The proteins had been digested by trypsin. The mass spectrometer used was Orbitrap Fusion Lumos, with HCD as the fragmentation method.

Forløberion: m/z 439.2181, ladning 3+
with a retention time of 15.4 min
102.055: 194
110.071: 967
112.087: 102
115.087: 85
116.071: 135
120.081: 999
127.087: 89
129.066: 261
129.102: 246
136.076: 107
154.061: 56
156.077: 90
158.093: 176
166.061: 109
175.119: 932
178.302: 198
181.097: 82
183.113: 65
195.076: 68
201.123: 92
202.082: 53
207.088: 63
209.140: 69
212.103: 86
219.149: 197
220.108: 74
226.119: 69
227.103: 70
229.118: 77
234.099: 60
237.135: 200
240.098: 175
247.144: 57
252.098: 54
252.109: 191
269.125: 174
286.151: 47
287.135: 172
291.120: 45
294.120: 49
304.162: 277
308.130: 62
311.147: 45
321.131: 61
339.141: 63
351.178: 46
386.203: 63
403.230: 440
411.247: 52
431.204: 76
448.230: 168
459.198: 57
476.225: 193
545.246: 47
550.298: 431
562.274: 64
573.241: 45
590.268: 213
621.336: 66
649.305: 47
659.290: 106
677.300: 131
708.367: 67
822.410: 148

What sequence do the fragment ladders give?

The precursor, m/z 439.2181 with charge state 3+, has neutral mass 1314.632 Da.

From a start of water plus a proton (19.018), the y ions read from the C-terminal end:
y1 175.119: +156.101 = R
y2 304.162: +129.043 = E
y3 403.230: +99.068 = V
y4 550.298: +147.068 = F
y5 621.336: +71.038 = A
y6 708.367: +87.031 = S
y7 822.410: +114.043 = N
Interval from the last y ion to the full peptide (MH+): 493.23 = a stretch of undetermined residues

Together the steps give (493.23 Da)NSAFVER, with each open stretch written as its mass.

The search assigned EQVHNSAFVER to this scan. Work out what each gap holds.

The gap of 493.23 is EQVH, calculated 493.228.
Peptide mass: 1314.632 Da (calculated).

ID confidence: 0.99
Ions assigned: 102.055 a1; 110.071 imm(H); 112.087 imm(R-NH3); 120.081 imm(F); 158.093 y1-NH3; 175.119 y1; 201.123 VE-CO internal; 202.082 NS internal; 209.140 VH-CO internal; 219.149 FV-CO internal; 229.118 VE internal; 237.135 VH internal; 240.098 b2-H2O; 247.144 FV internal; 252.109 HN internal; 286.151 y2-H2O; 287.135 y2-NH3; 304.162 y2; 321.131 HNS-H2O internal; 339.141 HNS internal; 351.178 VHN internal; 386.203 y3-NH3; 403.230 y3; 476.225 b4-H2O; 550.298 y4; 590.268 b5-H2O; 621.336 y5; 677.300 b6-H2O; 708.367 y6; 822.410 y7